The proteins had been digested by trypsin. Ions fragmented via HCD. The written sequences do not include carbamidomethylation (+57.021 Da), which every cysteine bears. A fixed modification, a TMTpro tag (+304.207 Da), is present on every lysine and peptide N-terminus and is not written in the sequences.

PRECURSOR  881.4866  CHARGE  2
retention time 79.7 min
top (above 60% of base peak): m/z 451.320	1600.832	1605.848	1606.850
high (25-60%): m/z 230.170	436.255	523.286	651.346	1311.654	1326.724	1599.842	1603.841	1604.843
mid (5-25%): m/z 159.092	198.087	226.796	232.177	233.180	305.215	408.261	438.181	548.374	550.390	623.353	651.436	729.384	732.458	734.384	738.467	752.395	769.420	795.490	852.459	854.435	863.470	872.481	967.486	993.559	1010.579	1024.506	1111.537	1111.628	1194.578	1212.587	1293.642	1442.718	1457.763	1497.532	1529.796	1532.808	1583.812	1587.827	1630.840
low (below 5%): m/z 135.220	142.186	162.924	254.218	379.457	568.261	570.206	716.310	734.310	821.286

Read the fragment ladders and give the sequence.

In neutral form, the 2+ precursor at m/z 881.4866 has a mass of 1760.959 Da.

y series, read from the C-terminus, beginning at water plus a proton (19.018):
y1 451.320: +432.302 = K(+304.21)
y2 550.390: +99.070 = V
y3 651.436: +101.046 = T
y4 738.467: +87.031 = S
y5 795.490: +57.023 = G
y7 1010.579: +215.089 = a gap, perhaps N + T, or Q + S
y8 1111.628: +101.049 = T
y10 1326.724: +215.096 = a gap, perhaps N + T, or Q + S
How far from the last y ion to MH+? 435.24 = M with the terminal +304.21

b-ion series, N-terminus onward, starting at 1.007 (a proton):
b1 436.255: +435.248 = M with the terminal +304.21
b2 523.286: +87.031 = S
b3 651.346: +128.060 = Q
b4 752.395: +101.049 = T
b6 967.486: +215.091 = a gap, perhaps N + T, or Q + S
b7 1024.506: +57.020 = G
b8 1111.537: +87.031 = S
b9 1212.587: +101.050 = T
b10 1311.654: +99.067 = V
How far from the last b ion to MH+ minus water? 432.30 = K(+304.21)

Putting the steps together: MSQT[215.091 Da]GSTVK. This is not a full sequence.

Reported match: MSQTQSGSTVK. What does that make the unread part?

The gap of 215.091 is QS, calculated 215.091.
Whole peptide: calculated 1760.959 Da, measured 1760.959.

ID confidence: confident
Ion assignments: 451.320 -> y1 | 436.255 -> b1 | 1311.654 -> b10 | 1326.724 -> y10 | 651.346 -> b3 | 523.286 -> b2 | 967.486 -> b6 | 1111.628 -> y8 | 1293.642 -> b10-18 | 872.481 -> p-18(2+) | 550.390 -> y2 | 795.490 -> y5 | 651.436 -> y3 | 752.395 -> b4 | 305.215 -> intact tag | 1194.578 -> b9-18 | 1212.587 -> b9 | 1010.579 -> y7 | 1024.506 -> b7 | 408.261 -> a1 | 738.467 -> y4 | 1111.537 -> b8 | 993.559 -> y7-17 | 623.353 -> a3 | 734.384 -> b4-18